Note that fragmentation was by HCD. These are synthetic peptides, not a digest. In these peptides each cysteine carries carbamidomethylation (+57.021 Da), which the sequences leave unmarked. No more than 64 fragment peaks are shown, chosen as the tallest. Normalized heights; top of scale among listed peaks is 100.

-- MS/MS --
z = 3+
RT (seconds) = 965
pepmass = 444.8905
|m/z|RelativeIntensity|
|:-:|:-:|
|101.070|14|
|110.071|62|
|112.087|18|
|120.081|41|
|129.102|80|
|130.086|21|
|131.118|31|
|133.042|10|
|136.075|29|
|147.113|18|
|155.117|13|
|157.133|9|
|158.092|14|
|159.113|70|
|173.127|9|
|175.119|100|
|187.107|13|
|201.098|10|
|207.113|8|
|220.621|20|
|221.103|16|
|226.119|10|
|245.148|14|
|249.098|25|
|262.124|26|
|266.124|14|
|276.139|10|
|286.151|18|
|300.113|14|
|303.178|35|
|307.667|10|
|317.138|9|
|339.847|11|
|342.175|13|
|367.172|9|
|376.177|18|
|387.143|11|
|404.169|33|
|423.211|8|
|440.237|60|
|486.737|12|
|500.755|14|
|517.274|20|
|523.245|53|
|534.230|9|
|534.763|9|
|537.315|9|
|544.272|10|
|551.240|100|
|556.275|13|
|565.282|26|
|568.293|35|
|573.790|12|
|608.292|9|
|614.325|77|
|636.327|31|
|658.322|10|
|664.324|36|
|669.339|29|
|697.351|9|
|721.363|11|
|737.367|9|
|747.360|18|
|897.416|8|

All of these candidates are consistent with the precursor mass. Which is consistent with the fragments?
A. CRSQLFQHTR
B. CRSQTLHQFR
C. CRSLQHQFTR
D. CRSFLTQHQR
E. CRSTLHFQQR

D
b and y ions matched: 4 for A, 3 for B, 3 for C, 10 for D and 4 for E.

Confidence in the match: near certain, 99%
What each peak is: 101.070 -> imm(Q), 110.071 -> imm(H), 112.087 -> imm(R-NH3), 120.081 -> imm(F), 133.042 -> a1, 158.092 -> y1-NH3, 175.119 -> y1, 220.621 -> y3++, 266.124 -> int QH, 276.139 -> y4-NH3++, 286.151 -> y2-NH3, 300.113 -> b2-NH3, 303.178 -> y2, 317.138 -> b2, 367.172 -> int TQH, 376.177 -> a3, 387.143 -> b3-NH3, 404.169 -> b3, 423.211 -> y3-NH3, 440.237 -> y3, 523.245 -> a4, 551.240 -> b4, 568.293 -> y4, 636.327 -> a5, 664.324 -> b5, 669.339 -> y5, 747.360 -> b6-H2O